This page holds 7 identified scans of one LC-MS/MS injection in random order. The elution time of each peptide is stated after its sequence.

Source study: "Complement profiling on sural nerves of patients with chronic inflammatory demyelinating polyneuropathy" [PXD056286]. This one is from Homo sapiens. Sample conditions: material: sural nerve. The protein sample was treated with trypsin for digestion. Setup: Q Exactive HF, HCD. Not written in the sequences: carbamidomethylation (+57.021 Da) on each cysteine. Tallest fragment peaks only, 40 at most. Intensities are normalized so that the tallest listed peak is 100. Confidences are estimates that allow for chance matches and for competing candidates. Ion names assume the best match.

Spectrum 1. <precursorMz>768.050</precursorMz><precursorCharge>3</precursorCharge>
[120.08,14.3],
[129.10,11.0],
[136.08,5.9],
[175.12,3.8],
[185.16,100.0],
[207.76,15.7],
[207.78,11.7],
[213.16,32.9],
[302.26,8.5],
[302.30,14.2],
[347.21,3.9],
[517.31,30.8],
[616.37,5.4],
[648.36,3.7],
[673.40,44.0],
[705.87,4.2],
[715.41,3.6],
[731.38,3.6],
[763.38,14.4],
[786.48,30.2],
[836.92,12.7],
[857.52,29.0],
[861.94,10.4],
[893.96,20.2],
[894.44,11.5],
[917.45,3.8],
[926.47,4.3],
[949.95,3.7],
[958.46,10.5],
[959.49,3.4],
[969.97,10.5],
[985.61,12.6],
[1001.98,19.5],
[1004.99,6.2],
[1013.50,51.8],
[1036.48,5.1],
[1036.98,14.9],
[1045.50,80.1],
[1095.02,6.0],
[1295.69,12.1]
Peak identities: y1 +R 175.12, y3 +AT 347.21, y5 +GL 517.31, y6 +V 616.37, y7 +G 673.40, y8 +L 786.48, y9 +A 857.52, y10 +K 985.61, y12 +YM(+15.99) 1295.69, y12(2+) 648.36, y13(2+) +D 705.87, y14(2+) +D 763.38, y15(2+) +F 836.92, y16(2+) +N 893.96, y17(2+) +E 958.46, y18(2+) +S 1001.98, y19(2+) +S 1045.50, y20(2+) +V 1095.02, b2 +LV 213.16, y16-CH4SO(2+) 861.94, y17-CH4SO(2+) 926.47, y17-NH3(2+) 949.95, y19-CH4SO(2+) 1013.50, y19-H2O(2+) 1036.48, y19-NH3(2+) 1036.98, b18-NH3(2+) 969.97, b19-H2O(2+) 1004.99, a2 185.16, imm F 120.08, imm Y 136.08
Matches:
#1 LVSSENFDDYM(+15.99)KALGVGLATR 0.99
tR = 82.8 min

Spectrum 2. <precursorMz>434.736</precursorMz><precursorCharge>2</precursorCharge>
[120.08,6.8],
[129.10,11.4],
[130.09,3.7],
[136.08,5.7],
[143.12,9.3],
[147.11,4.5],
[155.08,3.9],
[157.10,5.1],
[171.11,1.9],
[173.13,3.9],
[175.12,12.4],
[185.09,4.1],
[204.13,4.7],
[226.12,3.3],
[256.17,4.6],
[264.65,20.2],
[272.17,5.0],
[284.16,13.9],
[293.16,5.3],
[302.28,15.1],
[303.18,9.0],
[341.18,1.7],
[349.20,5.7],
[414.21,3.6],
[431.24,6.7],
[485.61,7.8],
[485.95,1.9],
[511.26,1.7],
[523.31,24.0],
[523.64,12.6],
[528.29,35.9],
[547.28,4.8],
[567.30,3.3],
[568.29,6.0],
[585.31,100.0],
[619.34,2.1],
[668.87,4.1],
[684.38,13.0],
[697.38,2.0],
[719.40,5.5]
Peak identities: y1 +R 175.12, y2 +Q 303.18, y3 +Q 431.24, y5 +PG 585.31, y5(2+) 293.16, b3 +VPS 284.16, y3-NH3 414.21, y5-NH3 568.29, a3 256.17, int PG 155.08, int PS-CO 157.10, int PS 185.09
Matches:
#1 VPSPGQQR 0.85
#2 VPSGPQQR 0.10
Two adjacent residues could be the other way round.
tR = 19.6 min

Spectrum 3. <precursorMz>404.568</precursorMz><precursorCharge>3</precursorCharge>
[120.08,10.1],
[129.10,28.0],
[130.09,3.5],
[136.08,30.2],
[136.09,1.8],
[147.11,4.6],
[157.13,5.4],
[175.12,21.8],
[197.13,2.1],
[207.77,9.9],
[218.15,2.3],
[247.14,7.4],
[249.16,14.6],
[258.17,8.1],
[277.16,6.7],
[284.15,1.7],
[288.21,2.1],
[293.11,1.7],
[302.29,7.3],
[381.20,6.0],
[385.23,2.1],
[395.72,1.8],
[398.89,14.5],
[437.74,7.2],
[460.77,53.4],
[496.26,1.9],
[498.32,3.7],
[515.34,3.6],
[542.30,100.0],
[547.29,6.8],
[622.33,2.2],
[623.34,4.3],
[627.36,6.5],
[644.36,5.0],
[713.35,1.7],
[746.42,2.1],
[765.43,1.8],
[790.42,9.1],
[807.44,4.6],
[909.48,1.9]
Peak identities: y1 +R 175.12, y4 +IAR 515.34, y4(2+) 258.17, y6 +YE 807.44, y7(2+) +L 460.77, y8(2+) +Y 542.30, y3-NH3 385.23, y4-NH3 498.32, y5-NH3 627.36, y6-NH3 790.42, y6-NH3(2+) 395.72, precursor-NH3(3+) 398.89, int YL-CO 249.16, int YL 277.16, int YE 293.11, imm Y 136.08
Matches:
#1 KYLYEIARR 0.99
tR = 14.4 min

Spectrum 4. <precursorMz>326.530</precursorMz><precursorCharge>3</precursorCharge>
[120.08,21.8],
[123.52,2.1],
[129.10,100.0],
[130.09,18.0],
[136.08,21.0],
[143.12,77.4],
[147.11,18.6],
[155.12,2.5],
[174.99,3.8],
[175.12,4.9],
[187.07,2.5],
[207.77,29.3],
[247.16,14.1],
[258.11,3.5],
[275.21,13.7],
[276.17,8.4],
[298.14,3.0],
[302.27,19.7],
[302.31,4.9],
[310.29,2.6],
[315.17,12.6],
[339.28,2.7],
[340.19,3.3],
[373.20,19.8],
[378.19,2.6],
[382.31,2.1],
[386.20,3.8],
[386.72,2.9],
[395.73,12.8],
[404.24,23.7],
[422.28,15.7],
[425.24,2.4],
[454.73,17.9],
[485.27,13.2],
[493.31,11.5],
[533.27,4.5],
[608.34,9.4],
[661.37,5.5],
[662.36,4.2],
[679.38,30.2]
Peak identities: y1 +K 147.11, y2 +K 275.21, y3 +F 422.28, y7(2+) 425.24, b2(2+) +KK 129.10, y1-NH3 130.09, imm F 120.08
Matches:
#1 KKPSDFKK 0.98
tR = 3.9 min

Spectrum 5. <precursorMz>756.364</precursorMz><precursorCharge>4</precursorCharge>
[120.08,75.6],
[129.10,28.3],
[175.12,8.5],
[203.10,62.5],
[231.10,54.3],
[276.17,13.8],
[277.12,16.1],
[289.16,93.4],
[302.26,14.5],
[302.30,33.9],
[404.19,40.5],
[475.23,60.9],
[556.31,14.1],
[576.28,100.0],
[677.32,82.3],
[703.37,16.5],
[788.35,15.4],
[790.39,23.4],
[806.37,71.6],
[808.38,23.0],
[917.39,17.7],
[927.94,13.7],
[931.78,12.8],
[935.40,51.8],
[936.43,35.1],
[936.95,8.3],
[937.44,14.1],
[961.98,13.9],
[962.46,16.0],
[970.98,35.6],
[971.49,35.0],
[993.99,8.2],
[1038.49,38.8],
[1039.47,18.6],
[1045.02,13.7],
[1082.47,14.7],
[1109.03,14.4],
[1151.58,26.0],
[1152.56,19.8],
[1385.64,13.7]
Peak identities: y1 +R 175.12, y2 +N 289.16, y3 +D 404.19, y4 +A 475.23, y5 +T 576.28, y6 +T 677.32, y7 +E 806.37, y8 +E 935.40, y9 +F 1082.47, y16(2+) 936.43, b2 +TE 231.10, b7 808.38, b9 +TE 1038.49, b10 +I 1151.58, b12 +SF 1385.64, b17(2+) 970.98, b19(2+) +FE 1109.03, y7-H2O 788.35, y8-H2O 917.39, y16-NH3(2+) 927.94, b17-H2O(2+) 961.98, b17-NH3(2+) 962.46, a2 203.10, int FK 276.17, int EF 277.12, imm F 120.08
Matches:
#1 TESTFKNTEISFKLGQEFEETTADNR 0.99
tR = 56.6 min

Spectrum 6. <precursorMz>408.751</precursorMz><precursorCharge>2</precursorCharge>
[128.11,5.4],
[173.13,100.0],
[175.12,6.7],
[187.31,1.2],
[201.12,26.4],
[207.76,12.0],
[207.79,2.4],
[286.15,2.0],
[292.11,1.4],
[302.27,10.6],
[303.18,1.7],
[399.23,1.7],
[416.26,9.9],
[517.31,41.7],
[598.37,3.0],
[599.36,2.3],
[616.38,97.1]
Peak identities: y1 +R 175.12, y2 +Q 303.18, y3 +L 416.26, y4 +T 517.31, y5 +V 616.38, b2 +SI 201.12, y2-NH3 286.15, y3-NH3 399.23, y5-H2O 598.37, a2 173.13
Matches:
#1 SIVTLQR 0.99
tR = 20.2 min

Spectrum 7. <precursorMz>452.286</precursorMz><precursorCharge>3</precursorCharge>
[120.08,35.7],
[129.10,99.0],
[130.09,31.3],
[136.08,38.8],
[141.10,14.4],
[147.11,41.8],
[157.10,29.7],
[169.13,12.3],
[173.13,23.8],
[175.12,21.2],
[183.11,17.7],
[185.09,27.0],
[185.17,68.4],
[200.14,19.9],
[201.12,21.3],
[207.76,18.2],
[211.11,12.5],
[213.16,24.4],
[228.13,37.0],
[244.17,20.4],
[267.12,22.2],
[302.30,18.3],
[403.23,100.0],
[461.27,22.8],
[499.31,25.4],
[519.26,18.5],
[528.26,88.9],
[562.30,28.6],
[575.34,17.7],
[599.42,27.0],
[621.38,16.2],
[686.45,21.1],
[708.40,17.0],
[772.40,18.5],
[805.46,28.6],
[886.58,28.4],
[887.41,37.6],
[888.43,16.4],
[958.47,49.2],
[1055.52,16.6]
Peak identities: y1 +K 147.11, y5 599.42, y6 +S 686.45, y8 +SL 886.58, y11(2+) +NIQ 621.38, b2 +LN 228.13, y1-H2O 129.10, y1-NH3 130.09, y9-NH3(2+) 499.31, b2-NH3 211.11, a2 200.14
Matches:
#1 LNIQSLSPVKKK 0.99
tR = 21.2 min